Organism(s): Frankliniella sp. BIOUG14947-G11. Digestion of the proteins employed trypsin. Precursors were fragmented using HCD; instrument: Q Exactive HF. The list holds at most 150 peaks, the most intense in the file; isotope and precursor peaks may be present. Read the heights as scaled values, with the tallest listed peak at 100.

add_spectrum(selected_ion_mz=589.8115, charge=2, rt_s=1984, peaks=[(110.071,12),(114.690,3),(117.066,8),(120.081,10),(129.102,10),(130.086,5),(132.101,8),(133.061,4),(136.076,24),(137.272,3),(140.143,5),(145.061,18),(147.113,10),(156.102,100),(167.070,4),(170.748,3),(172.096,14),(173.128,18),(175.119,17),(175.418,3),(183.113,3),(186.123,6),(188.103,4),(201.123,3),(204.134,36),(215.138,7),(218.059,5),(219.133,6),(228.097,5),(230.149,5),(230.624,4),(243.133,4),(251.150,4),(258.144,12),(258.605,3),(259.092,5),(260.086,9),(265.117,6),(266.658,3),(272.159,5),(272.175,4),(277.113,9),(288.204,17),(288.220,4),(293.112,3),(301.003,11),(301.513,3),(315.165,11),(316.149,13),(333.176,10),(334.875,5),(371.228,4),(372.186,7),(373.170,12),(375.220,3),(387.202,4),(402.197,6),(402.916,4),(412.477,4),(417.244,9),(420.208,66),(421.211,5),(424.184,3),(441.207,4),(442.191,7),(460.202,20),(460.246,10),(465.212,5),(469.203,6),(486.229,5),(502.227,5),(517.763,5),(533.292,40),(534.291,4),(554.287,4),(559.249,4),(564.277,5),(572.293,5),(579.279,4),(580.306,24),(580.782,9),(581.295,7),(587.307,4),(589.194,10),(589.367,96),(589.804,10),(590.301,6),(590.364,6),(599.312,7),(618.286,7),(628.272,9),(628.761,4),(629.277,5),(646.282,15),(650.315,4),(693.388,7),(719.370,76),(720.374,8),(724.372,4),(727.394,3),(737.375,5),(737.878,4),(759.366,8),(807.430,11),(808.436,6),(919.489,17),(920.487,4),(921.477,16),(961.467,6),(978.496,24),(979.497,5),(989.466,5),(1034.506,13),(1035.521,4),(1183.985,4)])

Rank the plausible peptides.
K[Lactyl]GNNIYEIR 90%

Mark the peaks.
immonium Y (136.076), a1 (173.128), y1 (175.119), a2 (230.149), b2 (258.144), y2 (288.204), b3 (372.186), y3 (417.244), b4-NH3 (469.203), b4 (486.229), y4 (580.306), precursor-NH3^2 (581.295), b5 (599.312), y5 (693.388), y6 (807.430), y6 13C (808.436), y7 (921.477), y8-NH3 (961.467), y8 (978.496), y8 13C (979.497)

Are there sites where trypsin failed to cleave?
Missed cleavages: none.